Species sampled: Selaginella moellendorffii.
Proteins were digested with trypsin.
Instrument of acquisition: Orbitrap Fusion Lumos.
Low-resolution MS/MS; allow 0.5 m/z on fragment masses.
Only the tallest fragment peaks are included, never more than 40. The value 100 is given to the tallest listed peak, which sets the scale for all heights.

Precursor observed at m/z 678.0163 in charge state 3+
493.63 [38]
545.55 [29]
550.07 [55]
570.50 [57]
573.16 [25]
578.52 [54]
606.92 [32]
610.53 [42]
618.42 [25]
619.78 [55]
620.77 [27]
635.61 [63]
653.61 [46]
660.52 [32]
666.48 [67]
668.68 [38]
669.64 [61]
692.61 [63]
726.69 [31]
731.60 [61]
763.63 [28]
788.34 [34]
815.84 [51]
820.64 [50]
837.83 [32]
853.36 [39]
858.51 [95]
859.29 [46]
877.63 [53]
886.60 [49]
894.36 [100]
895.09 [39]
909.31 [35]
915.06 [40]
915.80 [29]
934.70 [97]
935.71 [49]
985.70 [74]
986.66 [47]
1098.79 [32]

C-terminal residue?
Arginine, i.e. R.

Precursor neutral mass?
A neutral mass of 2031.027 Da follows from (m/z − 1.00728) × 3.

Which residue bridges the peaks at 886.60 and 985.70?
The interval measures 99.10 and matches valine (V), residue mass 99.07.

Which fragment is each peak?
545.55 = y5+, 692.61 = y6+ +F, 763.63 = y7+ +A, 820.64 = y8+ +G, 877.63 = y9+ +G, 934.70 = y10+ +G, 788.34 = y16++, 909.31 = y18++ +IE, 886.60 = b8+, 985.70 = b9+ +V, 1098.79 = b10+ +L, 550.07 = b10++, 578.52 = b11++ +G, 606.92 = b12++ +G, 635.61 = b13++ +G, 858.51 = b17++, 894.36 = b18++ +A, 935.71 = y10+ isotope, 986.66 = b9+ isotope

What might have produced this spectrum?
NTIEDEAIVLGGGAFEVAAR (prob. 99%)

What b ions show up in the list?
b8, b9, b10, b11, b12, b13, b17 and b18.